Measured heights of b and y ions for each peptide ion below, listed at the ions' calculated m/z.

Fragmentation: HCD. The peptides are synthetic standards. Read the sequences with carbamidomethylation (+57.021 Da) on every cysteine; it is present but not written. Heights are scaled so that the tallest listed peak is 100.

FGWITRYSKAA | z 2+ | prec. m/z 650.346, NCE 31
mz: 161.09 | i: 17 | label: y2 / mz: 205.10 | i: 10 | label: b2 / mz: 289.19 | i: 12 | label: y3 / mz: 376.22 | i: 5 | label: y4 / mz: 391.18 | i: 51 | label: b3 /
mz: 455.26 | i: 5 | label: y8(2+) / mz: 504.26 | i: 9 | label: b4 / mz: 539.28 | i: 4 | label: y5 / mz: 548.30 | i: 29 | label: y9(2+) / mz: 570.30 | i: 17 | label: b9(2+) /
mz: 576.81 | i: 24 | label: y10(2+) / mz: 605.31 | i: 8 | label: b5 / mz: 605.82 | i: 100 | label: b10(2+) / mz: 695.38 | i: 10 | label: y6 / mz: 761.41 | i: 11 | label: b6 /
mz: 796.43 | i: 50 | label: y7 / mz: 909.52 | i: 46 | label: y8 / mz: 924.47 | i: 11 | label: b7 / mz: 1011.50 | i: 27 | label: b8 / mz: 1095.59 | i: 10 | label: y9 /
mz: 1139.60 | i: 17 | label: b9 / mz: 1152.62 | i: 15 | label: y10

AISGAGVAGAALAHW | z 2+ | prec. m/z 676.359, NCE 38
mz: 185.13 | i: 33 | label: b2 / mz: 205.10 | i: 6 | label: y1 / mz: 272.16 | i: 5 | label: b3 / mz: 329.18 | i: 6 | label: b4 / mz: 342.16 | i: 100 | label: y2 /
mz: 400.22 | i: 2 | label: b5 / mz: 413.19 | i: 27 | label: y3 / mz: 457.24 | i: 4 | label: b6 / mz: 526.28 | i: 12 | label: y4 / mz: 556.31 | i: 2 | label: b7 /
mz: 597.31 | i: 11 | label: y5 / mz: 668.35 | i: 5 | label: y6 / mz: 725.37 | i: 16 | label: y7 / mz: 755.40 | i: 2 | label: b10 / mz: 796.41 | i: 22 | label: y8 /
mz: 826.44 | i: 2 | label: b11 / mz: 895.48 | i: 4 | label: y9 / mz: 952.50 | i: 9 | label: y10 / mz: 1023.54 | i: 2 | label: y11 / mz: 1080.56 | i: 3 | label: y12 /
mz: 1167.59 | i: 6 | label: y13

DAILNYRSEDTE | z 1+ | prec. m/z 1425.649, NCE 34
mz: 187.07 | i: 3 | label: b2 / mz: 300.16 | i: 25 | label: b3 / mz: 413.24 | i: 9 | label: b4 / mz: 527.28 | i: 6 | label: b5 / mz: 580.21 | i: 2 | label: y5 /
mz: 690.35 | i: 7 | label: b6 / mz: 736.31 | i: 5 | label: y6 / mz: 846.45 | i: 18 | label: b7 / mz: 899.37 | i: 9 | label: y7 / mz: 933.48 | i: 3 | label: b8 /
mz: 1013.42 | i: 3 | label: y8 / mz: 1062.52 | i: 28 | label: b9 / mz: 1126.50 | i: 2 | label: y9 / mz: 1177.55 | i: 100 | label: b10 / mz: 1239.59 | i: 2 | label: y10 /
mz: 1278.60 | i: 5 | label: b11 / mz: 1310.62 | i: 54 | label: y11

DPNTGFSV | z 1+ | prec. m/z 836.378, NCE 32
mz: 205.12 | i: 34 | label: y2 / mz: 213.09 | i: 40 | label: b2 / mz: 327.13 | i: 55 | label: b3 / mz: 352.19 | i: 7 | label: y3 / mz: 428.18 | i: 83 | label: b4 /
mz: 485.20 | i: 100 | label: b5 / mz: 510.26 | i: 16 | label: y5 / mz: 632.27 | i: 79 | label: b6 / mz: 719.30 | i: 21 | label: b7 / mz: 721.35 | i: 10 | label: y7

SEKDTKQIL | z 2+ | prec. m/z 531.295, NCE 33
mz: 132.10 | i: 43 | label: y1 / mz: 217.08 | i: 73 | label: b2 / mz: 245.19 | i: 64 | label: y2 / mz: 345.18 | i: 38 | label: b3 / mz: 373.24 | i: 10 | label: y3 /
mz: 409.21 | i: 80 | label: b7(2+) / mz: 423.26 | i: 58 | label: y7(2+) / mz: 460.20 | i: 49 | label: b4 / mz: 465.75 | i: 71 | label: b8(2+) / mz: 487.78 | i: 9 | label: y8(2+) /
mz: 501.34 | i: 8 | label: y4 / mz: 561.25 | i: 38 | label: b5 / mz: 602.39 | i: 12 | label: y5 / mz: 689.35 | i: 100 | label: b6 / mz: 717.41 | i: 34 | label: y6 /
mz: 817.41 | i: 82 | label: b7 / mz: 845.51 | i: 57 | label: y7 / mz: 930.49 | i: 19 | label: b8

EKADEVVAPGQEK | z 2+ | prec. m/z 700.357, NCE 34
mz: 147.11 | i: 4 | label: y1 / mz: 258.14 | i: 11 | label: b2 / mz: 276.16 | i: 5 | label: y2 / mz: 315.17 | i: 1 | label: y6(2+) / mz: 329.18 | i: 12 | label: b3 /
mz: 386.20 | i: 3 | label: b7(2+) / mz: 404.21 | i: 3 | label: y3 / mz: 444.21 | i: 7 | label: b4 / mz: 461.24 | i: 8 | label: y4 / mz: 558.29 | i: 100 | label: y5 /
mz: 573.25 | i: 3 | label: b5 / mz: 627.30 | i: 2 | label: b12(2+) / mz: 629.33 | i: 42 | label: y6 / mz: 635.84 | i: 5 | label: y12(2+) / mz: 672.32 | i: 3 | label: b6 /
mz: 728.39 | i: 20 | label: y7 / mz: 771.39 | i: 3 | label: b7 / mz: 827.46 | i: 11 | label: y8 / mz: 842.43 | i: 4 | label: b8 / mz: 956.50 | i: 7 | label: y9 /
mz: 1071.53 | i: 10 | label: y10 / mz: 1124.56 | i: 1 | label: b11 / mz: 1142.57 | i: 17 | label: y11

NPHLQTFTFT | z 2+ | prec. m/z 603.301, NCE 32
mz: 120.07 | i: 74 | label: y1 / mz: 212.10 | i: 7 | label: b2 / mz: 267.13 | i: 100 | label: y2 / mz: 295.66 | i: 5 | label: b5(2+) / mz: 346.18 | i: 13 | label: b6(2+) /
mz: 349.16 | i: 38 | label: b3 / mz: 368.18 | i: 5 | label: y3 / mz: 419.71 | i: 5 | label: b7(2+) / mz: 462.25 | i: 58 | label: b4 / mz: 470.24 | i: 14 | label: b8(2+) /
mz: 515.25 | i: 4 | label: y4 / mz: 543.77 | i: 2 | label: b9(2+) / mz: 590.30 | i: 45 | label: b5 / mz: 691.35 | i: 59 | label: b6 / mz: 838.42 | i: 39 | label: b7 /
mz: 857.44 | i: 5 | label: y7 / mz: 939.47 | i: 51 | label: b8 / mz: 1086.54 | i: 7 | label: b9

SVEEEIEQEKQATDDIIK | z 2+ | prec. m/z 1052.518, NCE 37
mz: 147.11 | i: 64 | label: y1 / mz: 187.11 | i: 100 | label: b2 / mz: 260.20 | i: 65 | label: y2 / mz: 316.15 | i: 49 | label: b3 / mz: 373.28 | i: 18 | label: y3 /
mz: 445.19 | i: 55 | label: b4 / mz: 488.31 | i: 26 | label: y4 / mz: 574.24 | i: 50 | label: b5 / mz: 603.33 | i: 12 | label: y5 / mz: 687.32 | i: 14 | label: b6 /
mz: 704.38 | i: 22 | label: y6 / mz: 709.36 | i: 5 | label: y12(2+) / mz: 765.90 | i: 5 | label: y13(2+) / mz: 775.42 | i: 28 | label: y7 / mz: 816.36 | i: 6 | label: b7 /
mz: 903.48 | i: 18 | label: y8 / mz: 1031.57 | i: 26 | label: y9 / mz: 1160.62 | i: 18 | label: y10 / mz: 1329.62 | i: 8 | label: b11 / mz: 1417.72 | i: 22 | label: y12 /
mz: 1659.84 | i: 5 | label: y14

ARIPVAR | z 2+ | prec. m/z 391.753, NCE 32
mz: 175.12 | i: 49 | label: y1 / mz: 219.64 | i: 2 | label: b4(2+) / mz: 221.64 | i: 11 | label: y4(2+) / mz: 228.15 | i: 22 | label: b2 / mz: 246.16 | i: 5 | label: y2 /
mz: 278.18 | i: 2 | label: y5(2+) / mz: 341.23 | i: 25 | label: b3 / mz: 345.22 | i: 5 | label: y3 / mz: 356.23 | i: 5 | label: y6(2+) / mz: 442.28 | i: 100 | label: y4 /
mz: 537.35 | i: 35 | label: b5 / mz: 555.36 | i: 48 | label: y5 / mz: 608.39 | i: 23 | label: b6

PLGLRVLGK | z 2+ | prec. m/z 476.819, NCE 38
mz: 147.11 | i: 10 | label: y1 / mz: 204.13 | i: 14 | label: y2 / mz: 211.14 | i: 8 | label: b2 / mz: 268.17 | i: 5 | label: b3 / mz: 269.18 | i: 2 | label: b5(2+) /
mz: 317.22 | i: 5 | label: y3 / mz: 318.71 | i: 2 | label: b6(2+) / mz: 371.75 | i: 1 | label: y7(2+) / mz: 381.25 | i: 1 | label: b4 / mz: 416.29 | i: 2 | label: y4 /
mz: 428.29 | i: 4 | label: y8(2+) / mz: 537.35 | i: 7 | label: b5 / mz: 572.39 | i: 3 | label: y5 / mz: 636.42 | i: 3 | label: b6 / mz: 685.47 | i: 5 | label: y6 /
mz: 742.49 | i: 100 | label: y7 / mz: 749.50 | i: 4 | label: b7 / mz: 806.52 | i: 3 | label: b8 / mz: 855.58 | i: 74 | label: y8

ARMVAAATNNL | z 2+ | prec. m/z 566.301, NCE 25
mz: 132.10 | i: 10 | label: y1 / mz: 246.14 | i: 25 | label: y2 / mz: 336.19 | i: 9 | label: b7(2+) / mz: 360.19 | i: 11 | label: y3 / mz: 443.73 | i: 14 | label: b9(2+) /
mz: 458.25 | i: 19 | label: b4 / mz: 461.24 | i: 14 | label: y4 / mz: 500.75 | i: 52 | label: b10(2+) / mz: 529.29 | i: 23 | label: b5 / mz: 600.33 | i: 60 | label: b6 /
mz: 671.37 | i: 100 | label: b7 / mz: 772.41 | i: 55 | label: b8 / mz: 773.42 | i: 17 | label: y8 / mz: 886.46 | i: 66 | label: b9 / mz: 1000.50 | i: 18 | label: b10